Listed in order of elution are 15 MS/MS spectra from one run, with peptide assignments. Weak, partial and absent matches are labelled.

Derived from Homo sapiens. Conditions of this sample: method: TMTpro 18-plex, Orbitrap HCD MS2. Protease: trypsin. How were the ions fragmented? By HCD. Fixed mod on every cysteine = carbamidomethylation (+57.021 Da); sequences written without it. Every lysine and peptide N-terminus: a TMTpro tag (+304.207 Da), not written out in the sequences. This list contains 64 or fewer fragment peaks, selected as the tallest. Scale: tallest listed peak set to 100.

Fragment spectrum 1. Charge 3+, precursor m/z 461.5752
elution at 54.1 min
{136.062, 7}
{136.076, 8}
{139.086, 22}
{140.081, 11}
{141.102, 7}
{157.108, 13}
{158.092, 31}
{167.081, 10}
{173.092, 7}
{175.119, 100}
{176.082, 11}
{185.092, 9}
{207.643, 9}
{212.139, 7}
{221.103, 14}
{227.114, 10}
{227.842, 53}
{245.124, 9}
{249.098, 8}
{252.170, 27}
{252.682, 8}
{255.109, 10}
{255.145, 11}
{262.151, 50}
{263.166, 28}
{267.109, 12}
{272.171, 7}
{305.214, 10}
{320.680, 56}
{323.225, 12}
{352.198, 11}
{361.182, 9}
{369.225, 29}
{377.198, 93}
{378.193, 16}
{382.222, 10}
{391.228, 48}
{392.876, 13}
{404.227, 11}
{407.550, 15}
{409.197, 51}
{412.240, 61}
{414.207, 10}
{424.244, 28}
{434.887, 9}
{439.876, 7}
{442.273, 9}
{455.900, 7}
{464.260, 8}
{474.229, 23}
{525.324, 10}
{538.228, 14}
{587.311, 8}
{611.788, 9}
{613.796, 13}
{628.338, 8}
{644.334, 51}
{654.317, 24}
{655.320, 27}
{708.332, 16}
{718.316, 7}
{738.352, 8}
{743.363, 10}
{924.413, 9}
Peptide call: HADDDRPPR (0.99)
Peak labels:
- y1, 175.119
- y2, 272.171
- y3, 369.225
- y4, 525.324
- y4++, 263.166
- y5++, 320.680
- y6++, 378.193
- b1, 442.273
- b3, 628.338
- b4, 743.363
- y1-H2O, 157.108
- y1-NH3, 158.092
- y2-NH3, 255.145
- y3-NH3, 352.198
- y6-NH3, 738.352
- y8-NH3, 924.413
- p-NH3+++, 455.900
- intact tag, 305.214

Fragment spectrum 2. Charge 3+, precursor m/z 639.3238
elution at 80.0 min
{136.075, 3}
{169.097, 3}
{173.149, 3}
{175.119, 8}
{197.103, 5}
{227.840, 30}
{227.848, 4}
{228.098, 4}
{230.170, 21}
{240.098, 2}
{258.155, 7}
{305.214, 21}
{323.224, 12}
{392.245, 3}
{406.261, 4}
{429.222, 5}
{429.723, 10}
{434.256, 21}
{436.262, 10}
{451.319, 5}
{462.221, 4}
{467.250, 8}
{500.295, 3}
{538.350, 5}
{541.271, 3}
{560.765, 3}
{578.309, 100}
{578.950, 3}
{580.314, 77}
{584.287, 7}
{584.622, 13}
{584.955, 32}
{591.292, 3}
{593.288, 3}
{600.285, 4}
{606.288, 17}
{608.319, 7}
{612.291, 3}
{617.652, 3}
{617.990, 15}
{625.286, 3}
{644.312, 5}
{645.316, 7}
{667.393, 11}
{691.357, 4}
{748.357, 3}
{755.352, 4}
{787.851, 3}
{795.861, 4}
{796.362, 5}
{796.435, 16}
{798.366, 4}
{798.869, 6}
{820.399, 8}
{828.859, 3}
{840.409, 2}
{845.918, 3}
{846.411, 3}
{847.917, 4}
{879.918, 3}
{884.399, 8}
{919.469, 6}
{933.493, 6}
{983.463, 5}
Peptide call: SSEM(+15.99)EVHEESK (0.90)
Peak labels:
- y1, 451.319
- y2, 538.350
- y3, 667.393
- y4, 796.435
- y5, 933.493
- y5++, 467.250
- b1, 392.245
- b3, 608.319
- b4, 755.352
- b5, 884.399
- b6, 983.463
- b7++, 560.765
- b8++, 625.286
- b4-CH4SO, 691.357
- b5-CH4SO, 820.399
- b6-CH4SO, 919.469
- p-CH4SO+++, 617.990
- intact tag, 305.214

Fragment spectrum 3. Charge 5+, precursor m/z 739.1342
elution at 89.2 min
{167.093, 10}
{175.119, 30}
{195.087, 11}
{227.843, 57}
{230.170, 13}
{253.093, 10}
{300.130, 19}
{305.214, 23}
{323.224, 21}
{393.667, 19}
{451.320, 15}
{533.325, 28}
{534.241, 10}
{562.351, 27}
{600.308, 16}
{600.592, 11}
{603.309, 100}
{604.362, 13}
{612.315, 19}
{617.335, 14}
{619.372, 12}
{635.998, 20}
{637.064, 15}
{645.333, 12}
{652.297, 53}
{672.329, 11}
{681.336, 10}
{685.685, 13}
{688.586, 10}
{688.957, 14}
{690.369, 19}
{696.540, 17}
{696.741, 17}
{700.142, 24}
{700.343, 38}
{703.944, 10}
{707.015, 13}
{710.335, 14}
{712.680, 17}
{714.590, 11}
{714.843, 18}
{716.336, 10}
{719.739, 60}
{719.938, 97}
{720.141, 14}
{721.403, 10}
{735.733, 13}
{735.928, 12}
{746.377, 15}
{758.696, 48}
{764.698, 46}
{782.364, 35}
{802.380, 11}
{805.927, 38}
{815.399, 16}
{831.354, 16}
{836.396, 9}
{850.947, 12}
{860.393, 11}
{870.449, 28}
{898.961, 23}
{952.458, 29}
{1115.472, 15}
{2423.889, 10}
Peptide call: IDASKNEEDEGHSNSS(+79.97)PRHS(+79.97)EAATAQR (0.85)
Peak labels:
- y1, 175.119
- y6, 617.335
- y7, 746.377
- y11++, 652.297
- b2, 533.325
- b3, 604.362
- b5++, 562.351
- b6++, 619.372
- b9++, 805.927
- b10++, 870.449
- b11++, 898.961
- b12+++, 645.333
- y6-NH3, 600.308
- y8-H3PO4, 815.399
- y9-H3PO4, 952.458
- y11-H3PO4++, 603.309
- p-NH3^5, 735.733
- intact tag, 305.214
- p-NH3^5 iso1, 735.928

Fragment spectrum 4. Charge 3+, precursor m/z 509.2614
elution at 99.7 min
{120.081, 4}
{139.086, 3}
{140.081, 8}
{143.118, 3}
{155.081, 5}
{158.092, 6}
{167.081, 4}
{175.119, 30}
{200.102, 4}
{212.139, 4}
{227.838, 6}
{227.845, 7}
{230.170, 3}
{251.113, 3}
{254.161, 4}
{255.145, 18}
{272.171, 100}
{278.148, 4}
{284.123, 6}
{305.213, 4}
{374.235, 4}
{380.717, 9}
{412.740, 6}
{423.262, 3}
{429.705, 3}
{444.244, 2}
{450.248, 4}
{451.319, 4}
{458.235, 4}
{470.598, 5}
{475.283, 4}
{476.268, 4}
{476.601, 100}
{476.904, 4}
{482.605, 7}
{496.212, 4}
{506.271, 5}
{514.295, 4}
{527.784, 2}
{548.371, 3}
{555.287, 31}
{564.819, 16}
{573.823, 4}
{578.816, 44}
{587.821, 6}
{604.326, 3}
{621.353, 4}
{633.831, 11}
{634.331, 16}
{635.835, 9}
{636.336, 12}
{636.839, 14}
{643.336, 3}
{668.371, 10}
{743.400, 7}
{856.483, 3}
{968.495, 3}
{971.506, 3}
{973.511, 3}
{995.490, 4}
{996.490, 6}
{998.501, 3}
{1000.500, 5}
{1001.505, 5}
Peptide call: S(+79.97)TERLPGEPR (0.95)
Peak labels:
- y1, 175.119
- y2, 272.171
- y4, 458.235
- y5, 555.287
- y5++, 278.148
- y6, 668.371
- y7++, 412.740
- y9++, 527.784
- b4++, 429.705
- y1-NH3, 158.092
- y2-H2O, 254.161
- y2-NH3, 255.145
- b2-H3PO4, 475.283
- b3-H3PO4, 604.326
- b4-H3PO4++, 380.717
- b7-H3PO4++, 514.295
- b8-H3PO4++, 578.816
- p-H3PO4+++, 476.601
- int(PG), 155.081
- int(PGE), 284.123
- intact tag, 305.213

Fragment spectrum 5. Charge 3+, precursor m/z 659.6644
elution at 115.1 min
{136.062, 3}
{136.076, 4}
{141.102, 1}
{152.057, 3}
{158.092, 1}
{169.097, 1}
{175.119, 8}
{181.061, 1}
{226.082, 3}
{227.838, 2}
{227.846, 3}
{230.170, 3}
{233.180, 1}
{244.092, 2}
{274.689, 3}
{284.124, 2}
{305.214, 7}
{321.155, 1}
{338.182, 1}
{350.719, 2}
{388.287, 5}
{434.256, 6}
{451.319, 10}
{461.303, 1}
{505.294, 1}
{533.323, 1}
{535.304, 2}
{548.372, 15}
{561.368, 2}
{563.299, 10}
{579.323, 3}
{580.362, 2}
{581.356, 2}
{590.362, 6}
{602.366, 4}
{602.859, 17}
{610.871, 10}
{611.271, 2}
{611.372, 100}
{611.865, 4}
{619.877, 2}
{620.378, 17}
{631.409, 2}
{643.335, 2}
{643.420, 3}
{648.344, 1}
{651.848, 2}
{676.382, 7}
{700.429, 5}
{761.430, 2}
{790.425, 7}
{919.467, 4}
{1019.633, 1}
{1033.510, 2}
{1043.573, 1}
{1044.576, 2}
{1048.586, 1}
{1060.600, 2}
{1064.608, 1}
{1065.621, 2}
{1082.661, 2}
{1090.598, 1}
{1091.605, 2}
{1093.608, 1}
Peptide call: EELNENQST(+79.97)PK (0.70); else EELNENQS(+79.97)TPK (0.25)
The site of the modification is ambiguous.
Peak labels (best match):
- y1, 451.319
- y2, 548.372
- y2++, 274.689
- b1, 434.256
- b2, 563.299
- b3, 676.382
- b4, 790.425
- b5, 919.467
- b6, 1033.510
- y3-H3PO4, 631.409
- a2, 535.304
- intact tag, 305.214

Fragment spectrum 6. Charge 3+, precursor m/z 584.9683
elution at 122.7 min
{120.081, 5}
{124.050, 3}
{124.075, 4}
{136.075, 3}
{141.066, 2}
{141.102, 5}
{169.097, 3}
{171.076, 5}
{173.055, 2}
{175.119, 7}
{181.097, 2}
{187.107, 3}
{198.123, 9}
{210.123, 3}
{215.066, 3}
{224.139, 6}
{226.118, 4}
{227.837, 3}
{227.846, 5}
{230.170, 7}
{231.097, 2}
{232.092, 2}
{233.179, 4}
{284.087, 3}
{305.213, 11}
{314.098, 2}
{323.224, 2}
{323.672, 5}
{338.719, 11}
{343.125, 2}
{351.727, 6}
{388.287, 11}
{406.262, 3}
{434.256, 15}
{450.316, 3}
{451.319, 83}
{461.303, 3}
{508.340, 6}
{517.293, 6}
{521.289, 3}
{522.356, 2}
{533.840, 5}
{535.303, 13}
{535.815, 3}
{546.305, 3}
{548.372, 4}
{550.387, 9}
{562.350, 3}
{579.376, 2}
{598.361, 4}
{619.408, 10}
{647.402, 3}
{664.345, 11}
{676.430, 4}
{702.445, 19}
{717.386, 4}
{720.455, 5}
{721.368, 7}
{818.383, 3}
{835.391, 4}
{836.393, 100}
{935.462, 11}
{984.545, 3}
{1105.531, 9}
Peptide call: ETEGDVTS(+79.97)VK (0.98)
Peak labels:
- y1, 451.319
- y2, 550.387
- y3, 717.386
- b1, 434.256
- b2, 535.303
- b3, 664.345
- b4, 721.368
- b5, 836.393
- b6, 935.462
- y3-H3PO4, 619.408
- y4-H3PO4, 720.455
- b2-H2O, 517.293
- b5-H2O, 818.383
- b8-H3PO4, 1105.531
- a1, 406.262
- int(GD), 173.055
- int(TE), 231.097
- intact tag, 305.213

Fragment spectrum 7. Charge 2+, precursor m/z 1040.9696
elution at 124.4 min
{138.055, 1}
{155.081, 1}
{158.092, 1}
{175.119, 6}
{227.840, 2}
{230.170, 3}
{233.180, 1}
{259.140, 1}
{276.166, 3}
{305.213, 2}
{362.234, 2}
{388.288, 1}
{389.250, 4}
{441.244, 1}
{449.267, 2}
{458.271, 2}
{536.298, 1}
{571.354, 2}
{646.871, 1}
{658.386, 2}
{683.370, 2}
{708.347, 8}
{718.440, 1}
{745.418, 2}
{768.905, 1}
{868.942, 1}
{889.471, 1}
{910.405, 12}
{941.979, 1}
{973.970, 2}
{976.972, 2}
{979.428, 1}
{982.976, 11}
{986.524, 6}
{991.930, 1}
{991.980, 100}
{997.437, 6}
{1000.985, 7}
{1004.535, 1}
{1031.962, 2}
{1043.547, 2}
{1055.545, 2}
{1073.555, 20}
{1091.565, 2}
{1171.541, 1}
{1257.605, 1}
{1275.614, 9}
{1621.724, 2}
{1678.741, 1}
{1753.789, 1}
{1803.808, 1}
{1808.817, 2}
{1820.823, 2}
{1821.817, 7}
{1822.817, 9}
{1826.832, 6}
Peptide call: GSSGDSDSPGSSSLS(+79.97)LTR (0.90); else GSSGDSDSPGSSS(+79.97)LSLTR (0.05)
The site of the modification is ambiguous.
Peak labels (best match):
- y1, 175.119
- y2, 276.166
- y3, 389.250
- y11, 1171.541
- b1, 362.234
- b2, 449.267
- b3, 536.298
- b5, 708.347
- b7, 910.405
- b8, 997.437
- y1-NH3, 158.092
- y2-NH3, 259.140
- y4-H3PO4, 458.271
- y5-H3PO4, 571.354
- y6-H3PO4, 658.386
- y7-H3PO4, 745.418
- y9-H3PO4, 889.471
- y10-H3PO4, 986.524
- y11-H3PO4, 1073.555
- y13-H3PO4, 1275.614
- y17-H3PO4, 1621.724
- b8-H2O, 979.428
- p-H3PO4++, 991.980
- p-H2O++, 1031.962
- int(PG), 155.081
- intact tag, 305.213

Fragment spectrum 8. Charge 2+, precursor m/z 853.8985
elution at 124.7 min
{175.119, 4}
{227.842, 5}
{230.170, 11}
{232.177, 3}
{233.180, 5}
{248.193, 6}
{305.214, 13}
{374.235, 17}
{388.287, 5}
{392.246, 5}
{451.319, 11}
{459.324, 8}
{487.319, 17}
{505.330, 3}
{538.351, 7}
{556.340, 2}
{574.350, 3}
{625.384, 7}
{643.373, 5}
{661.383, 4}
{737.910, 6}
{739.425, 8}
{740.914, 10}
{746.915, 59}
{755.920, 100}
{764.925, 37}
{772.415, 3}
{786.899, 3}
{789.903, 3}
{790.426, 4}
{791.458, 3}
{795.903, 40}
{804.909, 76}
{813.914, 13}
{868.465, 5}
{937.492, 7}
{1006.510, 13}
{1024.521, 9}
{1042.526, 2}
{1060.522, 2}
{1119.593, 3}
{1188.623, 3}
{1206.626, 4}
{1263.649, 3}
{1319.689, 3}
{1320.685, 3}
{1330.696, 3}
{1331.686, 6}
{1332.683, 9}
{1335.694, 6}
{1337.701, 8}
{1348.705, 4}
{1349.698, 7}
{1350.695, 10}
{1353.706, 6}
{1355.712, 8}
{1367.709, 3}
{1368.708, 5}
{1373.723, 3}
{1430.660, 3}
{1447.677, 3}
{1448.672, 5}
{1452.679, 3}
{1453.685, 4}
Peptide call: SIS(+79.97)S(+79.97)ENSSK (0.50); else S(+79.97)ISS(+79.97)ENSSK (0.45)
The site of the modification is ambiguous.
Peak labels (best match):
- y1, 451.319
- y2, 538.351
- y3, 625.384
- y4, 739.425
- y5, 868.465
- b1, 392.246
- b2, 505.330
- y6-H3PO4, 937.492
- b2-H2O, 487.319
- b3-H3PO4, 574.350
- p-H3PO4++, 804.909
- intact tag, 305.214

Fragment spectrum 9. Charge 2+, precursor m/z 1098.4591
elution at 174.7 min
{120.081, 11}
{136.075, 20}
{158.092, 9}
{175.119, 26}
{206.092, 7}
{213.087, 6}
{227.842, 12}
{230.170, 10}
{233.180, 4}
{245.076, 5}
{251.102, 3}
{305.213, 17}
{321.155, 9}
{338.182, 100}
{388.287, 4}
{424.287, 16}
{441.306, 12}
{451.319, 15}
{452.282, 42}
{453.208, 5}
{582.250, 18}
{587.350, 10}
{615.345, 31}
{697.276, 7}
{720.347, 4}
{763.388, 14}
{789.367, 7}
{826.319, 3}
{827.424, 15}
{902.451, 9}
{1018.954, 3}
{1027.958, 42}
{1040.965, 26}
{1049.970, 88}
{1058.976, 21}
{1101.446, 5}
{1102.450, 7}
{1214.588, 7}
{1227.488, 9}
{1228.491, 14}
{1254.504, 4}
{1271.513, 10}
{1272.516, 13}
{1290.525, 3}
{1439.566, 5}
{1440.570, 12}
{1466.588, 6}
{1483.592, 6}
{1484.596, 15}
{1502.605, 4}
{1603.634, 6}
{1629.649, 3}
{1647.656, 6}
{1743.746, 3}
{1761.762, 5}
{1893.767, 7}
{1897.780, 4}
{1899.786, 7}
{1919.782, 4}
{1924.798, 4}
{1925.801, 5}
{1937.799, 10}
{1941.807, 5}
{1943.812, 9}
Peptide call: FYPDTS(+79.97)FQEDEDYR (0.60); else FYPDT(+79.97)SFQEDEDYR (0.35)
The site of the modification is ambiguous.
Peak labels (best match):
- y1, 175.119
- y2, 338.182
- y3, 453.208
- y4, 582.250
- y5, 697.276
- y6, 826.319
- y8, 1101.446
- b1, 452.282
- b2, 615.345
- b4, 827.424
- y1-NH3, 158.092
- y2-NH3, 321.155
- y10-H3PO4, 1271.513
- y12-H3PO4, 1483.592
- a1, 424.287
- a2, 587.350
- int(PD), 213.087
- int(ED), 245.076
- immonium F, 120.081
- immonium Y, 136.075
- intact tag, 305.213
- y8 iso1, 1102.450
- y10-H3PO4 iso1, 1272.516

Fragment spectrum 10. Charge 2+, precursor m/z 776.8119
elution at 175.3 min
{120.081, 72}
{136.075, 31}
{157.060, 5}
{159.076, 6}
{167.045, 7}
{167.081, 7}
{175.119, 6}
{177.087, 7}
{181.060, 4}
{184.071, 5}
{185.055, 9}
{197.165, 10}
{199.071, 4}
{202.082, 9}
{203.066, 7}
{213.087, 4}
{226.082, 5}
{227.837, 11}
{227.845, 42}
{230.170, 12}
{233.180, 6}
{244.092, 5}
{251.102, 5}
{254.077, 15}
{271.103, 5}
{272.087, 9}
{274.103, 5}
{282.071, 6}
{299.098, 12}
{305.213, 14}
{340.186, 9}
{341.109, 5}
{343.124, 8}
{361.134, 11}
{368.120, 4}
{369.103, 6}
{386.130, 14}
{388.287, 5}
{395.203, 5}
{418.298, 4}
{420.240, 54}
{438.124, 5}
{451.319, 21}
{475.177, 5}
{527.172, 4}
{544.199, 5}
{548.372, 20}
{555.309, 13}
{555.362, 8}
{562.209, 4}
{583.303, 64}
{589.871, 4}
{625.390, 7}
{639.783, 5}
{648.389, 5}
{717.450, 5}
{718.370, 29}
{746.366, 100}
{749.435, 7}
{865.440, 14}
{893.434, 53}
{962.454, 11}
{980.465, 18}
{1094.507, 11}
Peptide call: DYYFSNS(+79.97)DSA (0.98)
Peak labels:
- y2, 177.087
- b1, 420.240
- b2, 583.303
- b3, 746.366
- b4, 893.434
- b5, 980.465
- b6, 1094.507
- y2-H2O, 159.076
- y3-H2O, 274.103
- y4-H3PO4, 361.134
- y5-H3PO4, 475.177
- y6-H3PO4, 562.209
- b5-H2O, 962.454
- a2, 555.309
- a3, 718.370
- a4, 865.440
- int(SN-H2O), 184.071
- int(DS-H2O), 185.055
- int(SN), 202.082
- int(DS), 203.066
- immonium F, 120.081
- immonium Y, 136.075
- intact tag, 305.213

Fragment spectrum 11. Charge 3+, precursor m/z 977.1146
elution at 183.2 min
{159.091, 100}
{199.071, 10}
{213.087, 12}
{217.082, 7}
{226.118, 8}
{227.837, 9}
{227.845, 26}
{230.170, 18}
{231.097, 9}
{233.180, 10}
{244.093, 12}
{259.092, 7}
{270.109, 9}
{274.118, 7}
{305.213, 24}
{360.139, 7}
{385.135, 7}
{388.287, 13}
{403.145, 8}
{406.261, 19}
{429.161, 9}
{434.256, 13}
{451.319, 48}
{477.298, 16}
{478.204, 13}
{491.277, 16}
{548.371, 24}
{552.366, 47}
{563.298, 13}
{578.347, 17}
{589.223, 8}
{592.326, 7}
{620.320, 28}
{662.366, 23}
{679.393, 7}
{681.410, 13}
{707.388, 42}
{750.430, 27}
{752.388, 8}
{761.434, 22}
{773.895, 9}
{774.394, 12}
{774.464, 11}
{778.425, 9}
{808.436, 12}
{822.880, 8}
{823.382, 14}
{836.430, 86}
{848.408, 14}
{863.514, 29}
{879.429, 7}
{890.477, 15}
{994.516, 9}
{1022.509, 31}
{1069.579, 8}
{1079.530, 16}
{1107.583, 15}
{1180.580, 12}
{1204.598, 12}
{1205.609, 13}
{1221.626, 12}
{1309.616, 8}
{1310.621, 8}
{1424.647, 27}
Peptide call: TATEEWGTEDWNEDLS(+79.97)ETK (0.99)
Peak labels:
- y1, 451.319
- y2, 552.366
- y3, 681.410
- y4, 848.408
- b1, 406.261
- b2, 477.298
- b3, 578.347
- b4, 707.388
- b5, 836.430
- b6, 1022.509
- b7, 1079.530
- b8, 1180.580
- b9, 1309.616
- b10, 1424.647
- y4-H3PO4, 750.430
- y5-H3PO4, 863.514
- y7-H3PO4, 1107.583
- y8-H3PO4, 1221.626
- a4, 679.393
- a5, 808.436
- a6, 994.516
- int(TE-H2O), 213.087
- int(TE), 231.097
- int(NE), 244.093
- int(EE), 259.092
- int(TEE), 360.139
- int(GTED), 403.145
- immonium W, 159.091
- intact tag, 305.213
- b9 iso1, 1310.621

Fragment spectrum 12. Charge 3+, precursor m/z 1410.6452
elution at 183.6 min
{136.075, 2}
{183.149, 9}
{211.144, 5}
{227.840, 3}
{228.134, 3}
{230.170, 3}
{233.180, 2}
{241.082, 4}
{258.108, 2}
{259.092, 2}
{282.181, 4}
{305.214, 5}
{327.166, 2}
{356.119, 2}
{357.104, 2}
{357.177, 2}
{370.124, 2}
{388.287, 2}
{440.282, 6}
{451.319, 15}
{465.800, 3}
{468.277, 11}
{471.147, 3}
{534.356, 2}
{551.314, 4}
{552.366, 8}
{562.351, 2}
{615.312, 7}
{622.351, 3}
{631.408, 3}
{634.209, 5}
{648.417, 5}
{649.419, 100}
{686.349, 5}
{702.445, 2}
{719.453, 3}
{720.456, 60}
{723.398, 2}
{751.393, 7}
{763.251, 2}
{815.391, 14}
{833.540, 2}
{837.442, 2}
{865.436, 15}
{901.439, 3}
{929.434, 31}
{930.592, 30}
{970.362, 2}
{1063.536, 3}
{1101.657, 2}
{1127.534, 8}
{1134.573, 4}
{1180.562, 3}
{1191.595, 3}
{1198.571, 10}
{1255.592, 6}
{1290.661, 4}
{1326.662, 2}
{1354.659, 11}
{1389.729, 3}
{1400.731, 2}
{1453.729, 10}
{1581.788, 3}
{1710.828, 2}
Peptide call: YM(+15.99)AENPTAGVVQEEEEDNLEYDS(+79.97)DGNPIAPTK (0.95)
Peak labels:
- y1, 451.319
- y2, 552.366
- y3, 649.419
- y4, 720.456
- y5, 833.540
- y6, 930.592
- y6++, 465.800
- y8, 1101.657
- b1, 468.277
- b2, 615.312
- b3, 686.349
- b4, 815.391
- b5, 929.434
- b7, 1127.534
- b8, 1198.571
- b9, 1255.592
- b10, 1354.659
- b11, 1453.729
- b12, 1581.788
- b13, 1710.828
- y2-H2O, 534.356
- y3-H2O, 631.408
- y4-H2O, 702.445
- y11-H3PO4, 1400.731
- b2-CH4SO, 551.314
- b3-CH4SO, 622.351
- b4-CH4SO, 751.393
- b5-CH4SO, 865.436
- b7-CH4SO, 1063.536
- b8-CH4SO, 1134.573
- b8-H2O, 1180.562
- b9-CH4SO, 1191.595
- b10-CH4SO, 1290.661
- b11-CH4SO, 1389.729
- a1, 440.282
- a5, 901.439
- a10, 1326.662
- int(PI-CO), 183.149
- int(PI), 211.144
- int(VQ), 228.134
- int(EE-H2O), 241.082
- int(QE), 258.108
- int(EE), 259.092
- int(PIA), 282.181
- int(PTAG), 327.166
- int(VQE), 357.177
- immonium Y, 136.075
- intact tag, 305.214

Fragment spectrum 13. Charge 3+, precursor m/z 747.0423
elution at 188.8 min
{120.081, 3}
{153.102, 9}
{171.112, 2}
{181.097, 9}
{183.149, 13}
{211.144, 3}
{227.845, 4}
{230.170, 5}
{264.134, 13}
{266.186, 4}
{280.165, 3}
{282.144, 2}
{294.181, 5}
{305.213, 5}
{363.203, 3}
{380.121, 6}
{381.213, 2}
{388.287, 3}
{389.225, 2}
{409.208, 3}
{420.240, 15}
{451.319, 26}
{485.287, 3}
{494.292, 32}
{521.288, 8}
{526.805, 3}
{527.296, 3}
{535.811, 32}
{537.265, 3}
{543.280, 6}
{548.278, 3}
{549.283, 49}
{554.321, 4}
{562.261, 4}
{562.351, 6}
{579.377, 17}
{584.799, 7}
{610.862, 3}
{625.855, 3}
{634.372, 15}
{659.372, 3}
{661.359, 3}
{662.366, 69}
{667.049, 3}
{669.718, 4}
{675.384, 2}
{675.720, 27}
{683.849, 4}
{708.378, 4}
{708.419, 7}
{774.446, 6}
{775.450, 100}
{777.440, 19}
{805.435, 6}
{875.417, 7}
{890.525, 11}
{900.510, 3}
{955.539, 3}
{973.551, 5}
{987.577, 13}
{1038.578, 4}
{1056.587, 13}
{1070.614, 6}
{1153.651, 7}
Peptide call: DEILPTT(+79.97)PIS(+79.97)EQK (0.98)
Peak labels:
- y1, 451.319
- y2, 579.377
- y3, 708.419
- y4, 875.417
- y6++, 543.280
- b1, 420.240
- b2, 549.283
- b3, 662.366
- b4, 775.450
- b6, 973.551
- y2-NH3, 562.351
- y4-H3PO4, 777.440
- y4-H3PO4++, 389.225
- y5-H3PO4, 890.525
- y6-H3PO4, 987.577
- y6-H3PO4++, 494.292
- y7-H3PO4++, 584.799
- y9-H3PO4++, 683.849
- b6-H2O, 955.539
- b7-H3PO4, 1056.587
- a2, 521.288
- a3, 634.372
- int(LP-CO), 183.149
- int(LP), 211.144
- int(PTT(+79.97)), 380.121
- intact tag, 305.213

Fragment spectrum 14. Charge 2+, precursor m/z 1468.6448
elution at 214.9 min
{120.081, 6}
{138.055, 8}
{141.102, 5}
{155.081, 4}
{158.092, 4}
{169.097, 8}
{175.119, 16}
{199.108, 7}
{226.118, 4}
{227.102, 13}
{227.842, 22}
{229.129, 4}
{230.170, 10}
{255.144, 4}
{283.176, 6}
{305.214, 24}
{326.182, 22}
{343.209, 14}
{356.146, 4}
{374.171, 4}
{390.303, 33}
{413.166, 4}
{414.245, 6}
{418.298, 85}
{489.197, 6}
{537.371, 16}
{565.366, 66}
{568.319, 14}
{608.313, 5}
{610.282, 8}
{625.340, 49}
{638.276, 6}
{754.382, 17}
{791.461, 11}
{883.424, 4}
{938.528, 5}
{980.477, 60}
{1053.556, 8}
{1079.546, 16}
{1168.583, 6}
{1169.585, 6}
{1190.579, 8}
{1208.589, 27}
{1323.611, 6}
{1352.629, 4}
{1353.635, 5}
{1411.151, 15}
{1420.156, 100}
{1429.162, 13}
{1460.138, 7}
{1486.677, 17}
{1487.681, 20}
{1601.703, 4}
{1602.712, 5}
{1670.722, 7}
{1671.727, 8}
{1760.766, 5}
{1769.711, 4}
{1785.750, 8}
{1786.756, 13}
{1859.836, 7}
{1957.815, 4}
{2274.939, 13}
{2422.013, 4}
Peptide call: LFPEFDDS(+79.97)DYDEVPEEGPGAPAR (0.99)
Peak labels:
- y1, 175.119
- y3, 343.209
- y4, 414.245
- y6, 568.319
- y7, 625.340
- y8, 754.382
- y9, 883.424
- y10, 980.477
- y11, 1079.546
- y12, 1208.589
- y13, 1323.611
- y14, 1486.677
- y15, 1601.703
- b1, 418.298
- b2, 565.366
- b4, 791.461
- b5, 938.528
- b6, 1053.556
- b7, 1168.583
- y1-NH3, 158.092
- y2-NH3, 229.129
- y3-NH3, 326.182
- y7-NH3, 608.313
- y12-H2O, 1190.579
- y16-H3PO4, 1670.722
- y17-H3PO4, 1785.750
- b9-H3PO4, 1352.629
- a1, 390.303
- a2, 537.371
- p-NH3++, 1460.138
- int(AP-CO), 141.102
- int(GP), 155.081
- int(AP), 169.097
- int(PE-CO), 199.108
- int(PGA), 226.118
- int(PE), 227.102
- int(PEE), 356.146
- int(FPE), 374.171
- int(PEEG), 413.166
- int(PEFD), 489.197
- immonium F, 120.081
- intact tag, 305.214
- b7 iso1, 1169.585
- b9-H3PO4 iso1, 1353.635
- y14 iso1, 1487.681
- y15 iso1, 1602.712
- y16-H3PO4 iso1, 1671.727
- y17-H3PO4 iso1, 1786.756

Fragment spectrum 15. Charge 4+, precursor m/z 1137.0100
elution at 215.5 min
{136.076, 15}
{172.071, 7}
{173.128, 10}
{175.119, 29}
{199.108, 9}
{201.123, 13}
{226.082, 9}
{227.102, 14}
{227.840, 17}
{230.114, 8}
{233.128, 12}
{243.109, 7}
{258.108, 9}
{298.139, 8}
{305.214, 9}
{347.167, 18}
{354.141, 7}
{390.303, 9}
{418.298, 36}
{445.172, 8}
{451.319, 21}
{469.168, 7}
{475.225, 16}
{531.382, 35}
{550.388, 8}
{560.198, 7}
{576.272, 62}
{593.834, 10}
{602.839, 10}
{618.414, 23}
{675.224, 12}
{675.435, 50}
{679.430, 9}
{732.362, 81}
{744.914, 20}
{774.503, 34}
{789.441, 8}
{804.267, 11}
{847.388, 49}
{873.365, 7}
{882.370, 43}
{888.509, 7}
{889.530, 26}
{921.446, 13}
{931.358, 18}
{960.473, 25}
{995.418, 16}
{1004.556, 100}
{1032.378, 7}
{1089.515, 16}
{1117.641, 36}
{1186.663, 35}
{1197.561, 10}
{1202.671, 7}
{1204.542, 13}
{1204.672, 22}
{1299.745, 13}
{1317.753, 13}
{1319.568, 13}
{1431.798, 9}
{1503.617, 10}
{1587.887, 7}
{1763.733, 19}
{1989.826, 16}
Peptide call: LLSGVDDISINGVENQDQQEPEPYS(+79.97)DDDEINGVTQGDR (0.65); else LLSGVDDISINGVENQDQQEPEPY(+79.97)SDDDEINGVTQGDR (0.25)
The site of the modification is ambiguous.
Peak labels (best match):
- y1, 175.119
- y3, 347.167
- y4, 475.225
- y5, 576.272
- y7, 732.362
- b1, 418.298
- b2, 531.382
- b3, 618.414
- b4, 675.435
- b5, 774.503
- b6, 889.530
- b7, 1004.556
- b8, 1117.641
- b9, 1204.672
- b10, 1317.753
- b11, 1431.798
- b13, 1587.887
- b9-H2O, 1186.663
- b10-H2O, 1299.745
- a1, 390.303
- int(NG), 172.071
- int(LS-CO), 173.128
- int(EP-CO), 199.108
- int(LS), 201.123
- int(EP), 227.102
- int(TQ), 230.114
- int(NQ), 243.109
- int(QE), 258.108
- immonium Y, 136.076
- intact tag, 305.214